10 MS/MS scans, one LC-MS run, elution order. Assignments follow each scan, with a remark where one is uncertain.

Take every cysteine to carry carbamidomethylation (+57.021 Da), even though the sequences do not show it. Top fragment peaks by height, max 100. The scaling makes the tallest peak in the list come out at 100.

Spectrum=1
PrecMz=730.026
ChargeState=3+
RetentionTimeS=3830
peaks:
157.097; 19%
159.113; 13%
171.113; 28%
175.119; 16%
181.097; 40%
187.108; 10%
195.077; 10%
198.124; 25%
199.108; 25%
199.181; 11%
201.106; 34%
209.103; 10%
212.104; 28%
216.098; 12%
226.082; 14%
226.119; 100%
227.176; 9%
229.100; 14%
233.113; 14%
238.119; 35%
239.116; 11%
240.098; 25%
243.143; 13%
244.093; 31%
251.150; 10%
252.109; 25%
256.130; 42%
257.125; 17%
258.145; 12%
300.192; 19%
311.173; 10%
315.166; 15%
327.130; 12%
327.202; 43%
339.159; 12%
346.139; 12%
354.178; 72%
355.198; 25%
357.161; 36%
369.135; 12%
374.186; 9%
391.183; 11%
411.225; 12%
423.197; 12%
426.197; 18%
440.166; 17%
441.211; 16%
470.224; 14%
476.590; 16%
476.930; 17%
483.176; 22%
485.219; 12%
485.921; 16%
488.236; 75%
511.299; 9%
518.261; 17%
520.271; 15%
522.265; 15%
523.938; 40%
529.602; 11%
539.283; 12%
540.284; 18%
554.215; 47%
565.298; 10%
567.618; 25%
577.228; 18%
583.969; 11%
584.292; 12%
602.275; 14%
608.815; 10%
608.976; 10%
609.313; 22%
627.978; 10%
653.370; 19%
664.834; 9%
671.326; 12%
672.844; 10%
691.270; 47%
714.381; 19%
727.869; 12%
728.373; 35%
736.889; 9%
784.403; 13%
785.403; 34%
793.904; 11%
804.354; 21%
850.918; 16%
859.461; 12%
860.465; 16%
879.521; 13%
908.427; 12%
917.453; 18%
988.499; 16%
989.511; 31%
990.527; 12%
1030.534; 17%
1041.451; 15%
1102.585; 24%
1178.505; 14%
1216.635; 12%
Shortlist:
1) MPQQSVLLLHACAHNPTGVD (confidence 99%)
Modified residues: only the fixed ones
Protein's organism: Felis catus
Cleavage: one end was not made by the enzyme
Ions assigned: a2+ = 201.11, b2+ = 229.10, y2+ = 233.11, b3+ = 357.16, y4+ = 391.18, y5-H2O+ = 470.22, b4+ = 485.22, y5+ = 488.24, y6+ = 602.28, b6+ = 671.33, b7+ = 784.40, b14++ = 793.90, b15++ = 850.92, y10+ = 1041.45, y11+ = 1178.51

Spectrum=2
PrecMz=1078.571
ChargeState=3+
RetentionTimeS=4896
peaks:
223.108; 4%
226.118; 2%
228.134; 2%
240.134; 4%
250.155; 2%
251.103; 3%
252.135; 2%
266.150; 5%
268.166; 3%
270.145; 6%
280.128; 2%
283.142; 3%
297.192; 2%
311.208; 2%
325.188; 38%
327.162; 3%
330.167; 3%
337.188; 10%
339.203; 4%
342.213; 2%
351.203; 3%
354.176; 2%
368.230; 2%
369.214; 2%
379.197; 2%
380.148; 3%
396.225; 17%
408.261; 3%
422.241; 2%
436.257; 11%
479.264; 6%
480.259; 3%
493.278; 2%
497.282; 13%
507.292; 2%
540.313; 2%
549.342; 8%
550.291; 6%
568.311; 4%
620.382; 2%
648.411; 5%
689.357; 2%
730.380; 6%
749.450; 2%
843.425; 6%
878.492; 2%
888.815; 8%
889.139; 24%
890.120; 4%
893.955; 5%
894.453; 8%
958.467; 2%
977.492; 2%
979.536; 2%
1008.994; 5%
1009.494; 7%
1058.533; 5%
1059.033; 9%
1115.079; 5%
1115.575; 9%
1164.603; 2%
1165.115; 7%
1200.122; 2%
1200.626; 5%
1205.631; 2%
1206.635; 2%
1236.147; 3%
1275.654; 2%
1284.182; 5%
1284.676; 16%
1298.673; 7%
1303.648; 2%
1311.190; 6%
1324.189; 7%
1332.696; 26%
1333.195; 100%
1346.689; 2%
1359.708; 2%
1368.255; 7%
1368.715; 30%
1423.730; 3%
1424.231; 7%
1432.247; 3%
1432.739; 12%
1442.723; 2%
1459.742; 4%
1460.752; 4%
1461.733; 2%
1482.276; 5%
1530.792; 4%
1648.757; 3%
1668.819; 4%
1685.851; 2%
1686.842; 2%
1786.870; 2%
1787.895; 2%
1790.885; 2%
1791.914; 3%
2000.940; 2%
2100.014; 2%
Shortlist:
1) TAPVQAPPAAVIVTETPEPAMTSGVYRPPGAR as its M+2 isotope (confidence 85%)
Modified residues: none
Protein's organism: Felis catus
Ions assigned: int. PGA = 226.12, int. PAA = 240.13, b3-H2O+ = 252.14, int. APP = 266.15, int. APV = 268.17, b3+ = 270.15, int. PVQ = 325.19, int. VTE = 330.17, int. APPA = 337.19, int. PAAV = 339.20, b4-H2O+ = 351.20, b4+ = 369.21, int. APVQ = 396.23, int. PPAAV = 436.26, b5-H2O+ = 479.26, y5-NH3+ = 480.26, int. PVQAP = 493.28, y5+ = 497.28, a6+ = 540.31, int. PPAAVI = 549.34, b6-H2O+ = 550.29, b6+ = 568.31, y14++ = 730.38, y16++ = 843.43, y17++ = 893.96, y17++ 13C = 894.45, y18++ = 958.47, y19++ = 1008.99, y19++ 13C = 1009.49, y20++ = 1058.53, y20++ 13C = 1059.03, y21++ = 1115.08, y21++ 13C = 1115.58, y22++ = 1164.60, y22++ 13C = 1165.12, y23++ = 1200.12, y23++ 13C = 1200.63, y25-NH3++ = 1275.65, y25++ = 1284.18, y25++ 13C = 1284.68, y26-NH3++ = 1324.19, y26++ = 1332.70, y26++ 13C = 1333.20, b27-NH3++ = 1359.71, y28-NH3++ = 1423.73, y28-NH3++ 13C = 1424.23, y28++ = 1432.25, y28++ 13C = 1432.74, y14-NH3+ = 1442.72, y14+ = 1459.74, y14+ 13C = 1460.75, y16-NH3+ = 1668.82, y16+ = 1685.85, y16+ 13C = 1686.84, y17+ = 1786.87

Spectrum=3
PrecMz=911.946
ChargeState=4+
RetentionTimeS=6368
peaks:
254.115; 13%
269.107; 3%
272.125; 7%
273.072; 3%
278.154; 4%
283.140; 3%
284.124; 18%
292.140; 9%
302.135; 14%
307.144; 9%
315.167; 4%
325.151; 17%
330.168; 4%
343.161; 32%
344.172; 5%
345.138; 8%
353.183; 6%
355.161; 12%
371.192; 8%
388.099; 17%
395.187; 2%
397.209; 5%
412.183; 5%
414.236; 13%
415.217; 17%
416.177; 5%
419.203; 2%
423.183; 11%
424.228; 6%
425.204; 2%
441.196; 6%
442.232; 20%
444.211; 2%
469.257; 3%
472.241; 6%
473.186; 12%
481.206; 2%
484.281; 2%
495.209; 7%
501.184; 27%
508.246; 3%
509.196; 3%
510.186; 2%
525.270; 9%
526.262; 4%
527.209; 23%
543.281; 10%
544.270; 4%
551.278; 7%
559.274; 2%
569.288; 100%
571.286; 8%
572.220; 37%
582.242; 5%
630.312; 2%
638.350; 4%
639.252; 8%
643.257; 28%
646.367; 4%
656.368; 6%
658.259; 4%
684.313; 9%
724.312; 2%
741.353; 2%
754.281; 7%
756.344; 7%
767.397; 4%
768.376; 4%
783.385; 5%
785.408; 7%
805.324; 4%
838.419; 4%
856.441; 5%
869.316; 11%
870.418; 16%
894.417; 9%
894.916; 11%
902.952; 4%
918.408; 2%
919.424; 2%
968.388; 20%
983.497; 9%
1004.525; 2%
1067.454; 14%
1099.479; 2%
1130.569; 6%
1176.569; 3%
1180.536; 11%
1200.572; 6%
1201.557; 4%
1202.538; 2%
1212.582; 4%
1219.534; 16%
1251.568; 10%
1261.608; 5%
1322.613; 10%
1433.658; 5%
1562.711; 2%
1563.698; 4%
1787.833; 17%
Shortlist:
1) ATELQLEATQDLTPSSAVPQEGDMFLSVDPGHMK as its M+2 isotope (confidence 95%)
Modified residues: none
Protein's organism: Felis catus
Ions assigned: int. PSS-H2O = 254.12, int. PSS = 272.13, y2+ = 278.15, b3-H2O+ = 284.12, int. PGH = 292.14, b3+ = 302.14, int. DLT = 330.17, int. PSSA = 343.16, int. ELQ-H2O = 353.18, int. PQE = 355.16, int. ELQ = 371.19, b4-H2O+ = 397.21, int. PQEG = 412.18, b4+ = 415.22, int. ATQD = 416.18, int. PGHM = 423.18, int. QLEA = 442.23, y4+ = 472.24, int. ELQL = 484.28, b5-H2O+ = 525.27, int. PQEGD = 527.21, b5+ = 543.28, y5+ = 569.29, b6-H2O+ = 638.35, b6+ = 656.37, y6+ = 684.31, b7-H2O+ = 767.40, b7-NH3+ = 768.38, y7+ = 783.39, b7+ = 785.41, b8-H2O+ = 838.42, b8+ = 856.44, y8+ = 870.42, y16++ = 894.42, y16++ 13C = 894.92, y9+ = 983.50, y10+ = 1130.57, b11+ = 1200.57, y11+ = 1261.61, y13+ = 1433.66, y14+ = 1562.71, y16+ = 1787.83

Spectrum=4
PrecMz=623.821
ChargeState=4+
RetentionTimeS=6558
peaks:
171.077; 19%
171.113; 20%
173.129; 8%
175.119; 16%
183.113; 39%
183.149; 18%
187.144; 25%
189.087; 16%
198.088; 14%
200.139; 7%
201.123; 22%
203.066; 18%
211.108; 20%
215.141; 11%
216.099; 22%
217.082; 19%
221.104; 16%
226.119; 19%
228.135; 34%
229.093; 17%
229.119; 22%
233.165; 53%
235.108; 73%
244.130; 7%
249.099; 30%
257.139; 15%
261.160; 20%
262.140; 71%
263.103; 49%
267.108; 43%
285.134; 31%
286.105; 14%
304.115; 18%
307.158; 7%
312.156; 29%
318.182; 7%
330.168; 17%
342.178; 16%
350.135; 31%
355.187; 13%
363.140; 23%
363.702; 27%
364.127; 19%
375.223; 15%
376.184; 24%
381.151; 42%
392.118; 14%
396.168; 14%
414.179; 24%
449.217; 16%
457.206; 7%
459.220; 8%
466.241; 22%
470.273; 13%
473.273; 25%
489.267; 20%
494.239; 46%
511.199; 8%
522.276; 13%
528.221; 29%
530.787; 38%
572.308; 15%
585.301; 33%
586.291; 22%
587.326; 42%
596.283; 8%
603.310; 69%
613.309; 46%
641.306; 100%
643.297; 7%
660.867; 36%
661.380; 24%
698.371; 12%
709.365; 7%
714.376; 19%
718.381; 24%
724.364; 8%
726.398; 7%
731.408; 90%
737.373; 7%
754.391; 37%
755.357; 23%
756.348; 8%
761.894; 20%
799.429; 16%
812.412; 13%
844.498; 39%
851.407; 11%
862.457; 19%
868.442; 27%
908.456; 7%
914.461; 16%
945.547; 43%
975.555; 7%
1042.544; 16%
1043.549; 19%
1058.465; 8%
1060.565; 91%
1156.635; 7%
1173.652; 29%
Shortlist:
1) LNEHFLNTSDFLDTIKNNLDK as its M+1 isotope (confidence 98%)
Modified residues: none
Protein's organism: Felis catus
Ions assigned: int. TS-H2O = 171.08, int. TI-CO = 187.14, int. TS = 189.09, int. NT-H2O = 198.09, a2+ = 200.14, int. LD-CO = 201.12, int. SD = 203.07, b2-NH3+ = 211.11, int. TI = 215.14, int. NT = 216.10, int. DT = 217.08, b2+ = 228.14, int. NN = 229.09, int. LD = 229.12, int. FL-CO = 233.17, int. DF-CO = 235.11, y2-H2O+ = 244.13, int. EH-H2O = 249.10, int. HF-CO = 257.14, int. FL = 261.16, y2+ = 262.14, int. DF = 263.10, int. EH = 267.11, int. HF = 285.13, int. TSD-H2O = 286.11, int. TSD = 304.12, b5-H2O++ = 312.16, int. LDT = 330.17, int. NNL = 342.18, int. SDF = 350.14, int. NEH-H2O = 363.14, y3+ = 375.22, int. NEH = 381.15, int. EHF-H2O = 396.17, int. EHF = 414.18, int. NNLD = 457.21, a4+ = 466.24, int. IKNN = 470.27, y8++ = 473.27, y4+ = 489.27, b4+ = 494.24, y9-NH3++ = 522.28, int. NEHF = 528.22, y9++ = 530.79, y5-H2O+ = 585.30, y5-NH3+ = 586.29, y10++ = 587.33, y5+ = 603.31, a5+ = 613.31, b5+ = 641.31, y11++ = 660.87, y12-H2O++ = 709.37, y6-NH3+ = 714.38, y12++ = 718.38, a6+ = 726.40, y6+ = 731.41, b6-NH3+ = 737.37, b6+ = 754.39, y13++ = 761.89, y14++ = 812.41, y7+ = 844.50, b7-NH3+ = 851.41, b7+ = 868.44, y8+ = 945.55, y9-H2O+ = 1042.54, y9-NH3+ = 1043.55, y9+ = 1060.57, y10-NH3+ = 1156.64, y10+ = 1173.65

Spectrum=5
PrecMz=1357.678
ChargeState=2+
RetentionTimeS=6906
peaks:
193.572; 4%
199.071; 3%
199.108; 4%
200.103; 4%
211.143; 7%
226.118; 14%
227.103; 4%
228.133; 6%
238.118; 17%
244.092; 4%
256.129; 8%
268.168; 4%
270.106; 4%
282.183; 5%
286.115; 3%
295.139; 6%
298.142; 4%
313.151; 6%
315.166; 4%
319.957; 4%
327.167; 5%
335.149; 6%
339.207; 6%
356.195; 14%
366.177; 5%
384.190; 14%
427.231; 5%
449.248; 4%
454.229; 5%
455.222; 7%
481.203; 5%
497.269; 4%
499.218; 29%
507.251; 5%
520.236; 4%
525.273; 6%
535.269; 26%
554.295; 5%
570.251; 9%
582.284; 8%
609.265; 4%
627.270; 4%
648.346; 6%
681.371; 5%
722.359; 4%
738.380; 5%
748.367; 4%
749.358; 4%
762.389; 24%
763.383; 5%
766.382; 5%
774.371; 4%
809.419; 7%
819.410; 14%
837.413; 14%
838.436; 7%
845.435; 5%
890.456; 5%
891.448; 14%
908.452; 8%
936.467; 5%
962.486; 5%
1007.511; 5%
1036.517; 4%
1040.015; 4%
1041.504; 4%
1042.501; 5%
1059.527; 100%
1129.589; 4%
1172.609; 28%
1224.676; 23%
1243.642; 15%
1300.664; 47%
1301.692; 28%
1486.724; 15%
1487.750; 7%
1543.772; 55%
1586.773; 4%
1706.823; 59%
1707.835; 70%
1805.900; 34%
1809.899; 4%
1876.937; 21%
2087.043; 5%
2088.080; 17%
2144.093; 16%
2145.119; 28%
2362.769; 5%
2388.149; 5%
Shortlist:
1) APSAGADGPLAVYGWGALPAENISLCR as its M+1 isotope (confidence 99%)
Modified residues: only the fixed ones
Protein's organism: Felis catus
Ions assigned: int. AGA = 200.10, int. PL = 211.14, a3+ = 228.13, b3-H2O+ = 238.12, int. EN = 244.09, b3+ = 256.13, int. GPL = 268.17, int. DGP = 270.11, int. PLA = 282.18, int. PSAG = 313.15, int. NIS = 315.17, b4+ = 327.17, y2+ = 335.15, a5+ = 356.20, b5-H2O+ = 366.18, b5+ = 384.19, a6+ = 427.23, b6+ = 455.22, int. PSAGAD = 499.22, y4+ = 535.27, b7+ = 570.25, b8-H2O+ = 609.27, b8+ = 627.27, y5+ = 648.35, y6+ = 762.39, y14-H2O++ = 763.38, a10+ = 809.42, b10-H2O+ = 819.41, b10+ = 837.41, y7+ = 891.45, b11+ = 908.45, y8+ = 962.49, b12+ = 1007.51, y9-H2O+ = 1041.50, y9-NH3+ = 1042.50, y9+ = 1059.53, y10+ = 1172.61, y11+ = 1243.64, y12+ = 1300.66, y13+ = 1486.72, y14+ = 1543.77, y15+ = 1706.82, y15+ 13C = 1707.84, y16+ = 1805.90, y17+ = 1876.94, y19+ = 2087.04, y20+ = 2144.09

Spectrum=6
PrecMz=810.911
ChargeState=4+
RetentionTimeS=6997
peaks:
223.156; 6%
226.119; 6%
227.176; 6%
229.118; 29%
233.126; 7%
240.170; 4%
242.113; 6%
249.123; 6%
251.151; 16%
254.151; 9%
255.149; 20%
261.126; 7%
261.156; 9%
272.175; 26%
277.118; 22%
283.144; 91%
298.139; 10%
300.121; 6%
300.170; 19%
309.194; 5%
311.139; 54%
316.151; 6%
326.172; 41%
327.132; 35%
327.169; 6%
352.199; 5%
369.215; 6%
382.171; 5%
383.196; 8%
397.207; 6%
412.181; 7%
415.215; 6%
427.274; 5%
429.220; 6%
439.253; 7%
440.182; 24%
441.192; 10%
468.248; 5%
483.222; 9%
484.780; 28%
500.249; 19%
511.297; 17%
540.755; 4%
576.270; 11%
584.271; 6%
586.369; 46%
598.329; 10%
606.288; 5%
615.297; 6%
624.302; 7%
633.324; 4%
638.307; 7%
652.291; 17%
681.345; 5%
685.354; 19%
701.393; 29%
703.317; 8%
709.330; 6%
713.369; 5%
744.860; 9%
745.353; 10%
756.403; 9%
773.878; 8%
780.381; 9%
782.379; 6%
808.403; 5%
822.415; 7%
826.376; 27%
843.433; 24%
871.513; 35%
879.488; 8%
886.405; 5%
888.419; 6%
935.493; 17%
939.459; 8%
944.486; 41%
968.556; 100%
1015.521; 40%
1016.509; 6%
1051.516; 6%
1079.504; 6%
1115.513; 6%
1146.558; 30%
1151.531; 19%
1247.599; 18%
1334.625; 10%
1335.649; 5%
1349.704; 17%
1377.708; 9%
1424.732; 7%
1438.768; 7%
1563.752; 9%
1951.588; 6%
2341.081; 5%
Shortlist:
1) AKEGNPNDPIDLLWLGTASTMATSASSHLNK as its M+1 isotope (confidence 99%)
Modified residues: none
Protein's organism: Felis catus
Ions assigned: b5-NH3++ = 242.11, y2+ = 261.16, int. DPI = 326.17, int. PND = 327.13, int. PIDL = 439.25, b5-NH3+ = 483.22, b5+ = 500.25, y4+ = 511.30, b11++ = 576.27, y5+ = 598.33, y12-H2O++ = 615.30, y12++ = 624.30, int. PNDPID = 652.29, y6+ = 685.35, y15-H2O++ = 744.86, y15-NH3++ = 745.35, y7+ = 756.40, b14-NH3++ = 773.88, b14++ = 782.38, b8+ = 826.38, y8+ = 843.43, y9+ = 944.49, y10+ = 1015.52, y11+ = 1146.56, b11+ = 1151.53, y12+ = 1247.60, y13+ = 1334.63, a13+ = 1349.70, b13+ = 1377.71, b14+ = 1563.75

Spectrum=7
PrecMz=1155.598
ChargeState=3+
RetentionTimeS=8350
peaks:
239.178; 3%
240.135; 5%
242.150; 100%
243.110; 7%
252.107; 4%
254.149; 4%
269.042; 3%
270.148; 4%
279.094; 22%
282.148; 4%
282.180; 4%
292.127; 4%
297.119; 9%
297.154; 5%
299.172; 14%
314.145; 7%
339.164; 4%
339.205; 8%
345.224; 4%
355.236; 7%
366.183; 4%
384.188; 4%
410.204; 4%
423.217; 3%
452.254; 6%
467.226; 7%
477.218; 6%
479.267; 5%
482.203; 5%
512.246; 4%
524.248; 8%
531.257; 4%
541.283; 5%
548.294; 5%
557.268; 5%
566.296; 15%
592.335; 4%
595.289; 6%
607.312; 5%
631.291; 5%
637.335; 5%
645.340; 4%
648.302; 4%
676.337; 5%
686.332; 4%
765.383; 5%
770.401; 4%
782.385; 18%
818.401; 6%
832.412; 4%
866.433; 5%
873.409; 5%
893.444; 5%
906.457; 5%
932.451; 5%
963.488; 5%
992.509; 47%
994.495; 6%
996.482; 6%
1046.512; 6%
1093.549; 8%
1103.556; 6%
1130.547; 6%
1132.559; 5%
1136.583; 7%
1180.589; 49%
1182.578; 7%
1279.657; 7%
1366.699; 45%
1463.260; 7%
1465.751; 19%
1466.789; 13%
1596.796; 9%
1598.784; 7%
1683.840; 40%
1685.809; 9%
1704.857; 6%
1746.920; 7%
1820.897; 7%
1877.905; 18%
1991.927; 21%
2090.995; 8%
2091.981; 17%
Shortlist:
1) LQLNANQAFFLLVNGHSMVSVSTPISEVYER as its M+1 isotope (confidence 70%)
2) LQLNAN[+0.9840]QAFFLLVNGHSMVSVSTPISEVYER (confidence 10%)
3) LQLNANQAFFLLVN[+0.9840]GHSMVSVSTPISEVYER (confidence 10%)
Protein's organism: Felis catus
Ions assigned for the leading candidate: b2+ = 242.15, int. NQ = 243.11, int. LNA = 299.17, int. ANQ = 314.15, y5-H2O++ = 339.16, b3+ = 355.24, int. AFF = 366.18, b4-NH3+ = 452.25, y3+ = 467.23, int. AFFL = 479.27, y4+ = 566.30, b6-NH3+ = 637.34, b7-NH3+ = 765.38, y8+ = 992.51, y18++ = 996.48, y9+ = 1093.55, y10+ = 1180.59, y11+ = 1279.66, y12+ = 1366.70, y13+ = 1465.75, y14+ = 1596.80, y15+ = 1683.84, y16+ = 1820.90, y17+ = 1877.91, y18+ = 1991.93, y19+ = 2091.00

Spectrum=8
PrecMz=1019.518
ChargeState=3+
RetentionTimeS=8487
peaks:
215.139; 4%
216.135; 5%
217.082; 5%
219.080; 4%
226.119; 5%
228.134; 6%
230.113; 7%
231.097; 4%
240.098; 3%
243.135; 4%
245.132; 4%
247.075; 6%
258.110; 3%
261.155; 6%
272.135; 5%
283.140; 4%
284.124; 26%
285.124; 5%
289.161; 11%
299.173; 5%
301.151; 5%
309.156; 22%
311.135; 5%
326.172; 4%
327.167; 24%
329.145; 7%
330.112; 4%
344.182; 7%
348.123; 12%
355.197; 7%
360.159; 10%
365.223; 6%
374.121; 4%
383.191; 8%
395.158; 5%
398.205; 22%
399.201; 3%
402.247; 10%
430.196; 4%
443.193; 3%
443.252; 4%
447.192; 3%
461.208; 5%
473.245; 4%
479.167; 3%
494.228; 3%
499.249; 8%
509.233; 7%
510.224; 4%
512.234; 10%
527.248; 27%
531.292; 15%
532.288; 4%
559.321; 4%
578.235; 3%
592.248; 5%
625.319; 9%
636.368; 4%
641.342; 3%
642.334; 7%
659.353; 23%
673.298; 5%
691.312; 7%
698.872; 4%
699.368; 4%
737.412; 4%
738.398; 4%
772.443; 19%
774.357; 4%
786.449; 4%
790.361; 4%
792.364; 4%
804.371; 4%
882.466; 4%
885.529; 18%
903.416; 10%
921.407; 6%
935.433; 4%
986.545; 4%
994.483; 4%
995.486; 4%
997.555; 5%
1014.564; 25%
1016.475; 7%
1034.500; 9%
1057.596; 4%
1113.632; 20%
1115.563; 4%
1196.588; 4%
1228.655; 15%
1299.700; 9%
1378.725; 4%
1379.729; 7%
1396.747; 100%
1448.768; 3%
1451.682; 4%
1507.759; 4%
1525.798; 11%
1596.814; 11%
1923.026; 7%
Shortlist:
1) VMSEMLTELVPTQAEPADVELLQELNR as its M+1 isotope (confidence 95%)
2) VMSEMLTELVPTQ[+0.9840]AEPADVELLQELNR (confidence 5%)
Modified residues: none
Protein's organism: Felis catus
Ions assigned for the leading candidate: int. LT = 215.14, int. SE = 217.08, int. MS = 219.08, int. LN = 228.13, int. TQ = 230.11, int. TE = 231.10, int. QE-H2O = 240.10, int. EL = 243.14, int. ML = 245.13, int. QE = 258.11, y2-NH3+ = 272.14, int. TQA-H2O = 283.14, int. PAD = 284.12, y2+ = 289.16, int. TQA = 301.15, int. PTQ-H2O = 309.16, int. QAE-H2O = 311.14, int. LTE-H2O = 326.17, int. PTQ = 327.17, int. QAE = 329.15, int. MSE-H2O = 330.11, int. LTE = 344.18, int. MSE = 348.12, int. PADV = 383.19, int. PTQA = 398.21, y3+ = 402.25, int. TQAE = 430.20, int. TELV = 443.25, b4+ = 447.19, int. SEML = 461.21, int. MSEM = 479.17, int. PADVE = 512.23, int. PTQAE = 527.25, y4+ = 531.29, b5+ = 578.24, int. PADVEL = 625.32, y5-H2O+ = 641.34, y5+ = 659.35, b6-H2O+ = 673.30, b6+ = 691.31, y12++ = 698.87, y12++ 13C = 699.37, y6+ = 772.44, b7-H2O+ = 774.36, b7+ = 792.36, y7+ = 885.53, b8+ = 921.41, y8+ = 1014.56, b9-H2O+ = 1016.48, b9+ = 1034.50, y9+ = 1113.63, b10-H2O+ = 1115.56, y10+ = 1228.66, y11+ = 1299.70, y12-H2O+ = 1378.73, y12-NH3+ = 1379.73, y12+ = 1396.75, y13-H2O+ = 1507.76, y13+ = 1525.80, y14+ = 1596.81

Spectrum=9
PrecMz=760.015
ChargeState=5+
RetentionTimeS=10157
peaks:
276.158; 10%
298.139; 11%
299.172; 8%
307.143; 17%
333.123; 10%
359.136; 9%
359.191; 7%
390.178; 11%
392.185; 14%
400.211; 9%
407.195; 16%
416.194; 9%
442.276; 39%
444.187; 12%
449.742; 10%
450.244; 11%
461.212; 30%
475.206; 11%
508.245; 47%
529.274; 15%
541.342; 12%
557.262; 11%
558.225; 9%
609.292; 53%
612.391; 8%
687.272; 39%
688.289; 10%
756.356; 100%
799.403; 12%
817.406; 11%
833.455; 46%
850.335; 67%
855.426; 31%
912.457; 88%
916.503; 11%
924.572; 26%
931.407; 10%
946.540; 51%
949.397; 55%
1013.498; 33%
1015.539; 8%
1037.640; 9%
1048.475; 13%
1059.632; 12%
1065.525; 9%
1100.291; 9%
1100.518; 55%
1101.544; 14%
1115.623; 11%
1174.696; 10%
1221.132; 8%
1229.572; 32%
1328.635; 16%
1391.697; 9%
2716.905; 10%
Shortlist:
1) LHPAPEATVVATCAFPSVQAAVDSTVHILQAAVPVAR as its M+2 isotope (confidence 85%)
Modified residues: only the fixed ones
Protein's organism: Felis catus
Ions assigned: b8-H2O++ = 400.21, y4+ = 442.28, b9-H2O++ = 449.74, b9-H2O++ 13C = 450.24, y5+ = 541.34, y6+ = 612.39, b8-H2O+ = 799.40, b8+ = 817.41, b9+ = 916.50, y9+ = 924.57, b10+ = 1015.54, y10+ = 1037.64, y11+ = 1174.70

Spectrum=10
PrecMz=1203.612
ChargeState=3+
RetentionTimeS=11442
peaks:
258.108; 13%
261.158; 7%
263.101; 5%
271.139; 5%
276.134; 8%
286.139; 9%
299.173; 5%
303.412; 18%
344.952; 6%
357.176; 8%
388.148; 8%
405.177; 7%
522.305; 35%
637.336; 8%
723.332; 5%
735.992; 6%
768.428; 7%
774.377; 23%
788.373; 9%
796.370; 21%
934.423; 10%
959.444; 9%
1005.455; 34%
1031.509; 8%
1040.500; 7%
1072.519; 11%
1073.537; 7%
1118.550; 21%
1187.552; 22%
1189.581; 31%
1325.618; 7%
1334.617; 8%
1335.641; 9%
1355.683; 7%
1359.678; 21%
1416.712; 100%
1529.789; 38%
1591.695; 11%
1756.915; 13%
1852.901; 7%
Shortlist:
1) KLDTNSDGQLDFQEFLNLIGGLAIACHDSFLR as its M+1 isotope (confidence 95%)
Modified residues: only the fixed ones
Protein's organism: Felis catus
Ions assigned: int. QE = 258.11, int. FL = 261.16, int. DF = 263.10, int. FQ = 276.13, int. GQL = 299.17, int. QLD = 357.18, int. SDGQ = 388.15, int. FQE = 405.18, y4+ = 522.31, y5+ = 637.34, b13-NH3++ = 723.33, b7+ = 774.38, b14++ = 796.37, y7+ = 934.42, b9+ = 959.44, y8+ = 1005.46, b18-NH3++ = 1031.51, b10+ = 1072.52, y9+ = 1118.55, b11+ = 1187.55, y10+ = 1189.58, b12+ = 1334.62, y12+ = 1359.68, y13+ = 1416.71, y14+ = 1529.79, b14+ = 1591.70, y16+ = 1756.92

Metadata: The sample under study is from Felis catus. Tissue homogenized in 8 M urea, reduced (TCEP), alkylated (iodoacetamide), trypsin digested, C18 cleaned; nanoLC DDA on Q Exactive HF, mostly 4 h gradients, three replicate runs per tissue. The sample: material: brain tissue; health: healthy. The enzyme used for digestion was trypsin. Instrument: Q Exactive HF, HCD.